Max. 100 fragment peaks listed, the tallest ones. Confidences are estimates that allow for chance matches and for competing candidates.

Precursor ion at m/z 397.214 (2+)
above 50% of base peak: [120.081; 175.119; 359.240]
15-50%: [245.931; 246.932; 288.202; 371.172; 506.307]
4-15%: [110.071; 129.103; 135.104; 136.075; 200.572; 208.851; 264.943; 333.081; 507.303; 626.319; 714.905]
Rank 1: EGTFALR [98%]
PTMs: none; Calculated monoisotopic mass: 792.4130 Da; Cleavages seen: 4 of 6; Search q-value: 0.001; Species: Homo sapiens; Observed mass: 792.413 Da
Marked peaks: 175.119: y1 +R; 288.202: y2 +L; 359.240: y3 +A; 506.307: y4 +F; 120.081: imm(F)

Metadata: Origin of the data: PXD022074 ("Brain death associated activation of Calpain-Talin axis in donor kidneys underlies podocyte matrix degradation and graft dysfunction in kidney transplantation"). Sample from Homo sapiens. Experimental condition: run type: fraction series; material: kidney cortex biopsy, pooled; fraction: gel slice 03. Digestion enzyme: trypsin. Spectra from Q Exactive HF.